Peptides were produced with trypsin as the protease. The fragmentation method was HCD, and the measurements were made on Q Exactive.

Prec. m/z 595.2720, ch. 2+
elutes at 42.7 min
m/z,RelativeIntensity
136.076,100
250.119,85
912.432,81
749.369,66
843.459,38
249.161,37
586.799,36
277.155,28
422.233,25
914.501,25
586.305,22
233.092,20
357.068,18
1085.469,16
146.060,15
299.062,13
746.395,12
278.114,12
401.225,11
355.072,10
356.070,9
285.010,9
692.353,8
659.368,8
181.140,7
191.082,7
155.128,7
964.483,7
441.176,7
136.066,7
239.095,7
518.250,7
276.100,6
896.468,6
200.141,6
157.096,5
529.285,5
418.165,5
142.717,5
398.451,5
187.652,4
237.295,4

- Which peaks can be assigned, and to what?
  y(1) +R[Label:13C(6)] (181.140) | y(3) +GY (401.225) | y(4) +Q (529.285) | y(5) +Y (692.353) | y(6) +G (749.369) | y(7) +Y (912.432) | b(2) +NY (278.114) | b(3) +Y (441.176) | a(2) (250.119) | imm Y (136.076)

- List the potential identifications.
  NYYGYQGYR[Label:13C(6)]
Confidence: 0.99

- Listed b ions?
  b2 and b3.